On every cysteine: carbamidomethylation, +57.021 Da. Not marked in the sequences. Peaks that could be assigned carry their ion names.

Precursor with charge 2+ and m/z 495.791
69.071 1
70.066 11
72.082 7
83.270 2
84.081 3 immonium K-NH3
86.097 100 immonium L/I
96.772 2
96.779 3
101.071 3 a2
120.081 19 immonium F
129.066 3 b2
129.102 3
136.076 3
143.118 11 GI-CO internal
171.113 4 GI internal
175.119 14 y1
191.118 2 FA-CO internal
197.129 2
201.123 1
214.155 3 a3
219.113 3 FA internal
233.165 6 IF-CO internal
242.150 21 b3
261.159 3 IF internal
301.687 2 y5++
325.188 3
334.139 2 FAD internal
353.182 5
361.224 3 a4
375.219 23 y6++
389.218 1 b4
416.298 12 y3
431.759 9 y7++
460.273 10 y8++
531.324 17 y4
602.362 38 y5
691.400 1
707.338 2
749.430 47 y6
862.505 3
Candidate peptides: {"AGIFADLKR": "99%"}
Mods: none
Molecular formula: C45H75N13O12
Matched intensity: 88%
Bonds covered: 7 of 8
Precursor neutral mass: 989.567 Da

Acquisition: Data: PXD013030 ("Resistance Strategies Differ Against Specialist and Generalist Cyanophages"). Conditions of this sample: organism: Synechococcus; treatment: cyanophage infection. enzyme=trypsin. Fragment spectra were generated by HCD and measured on Q Exactive.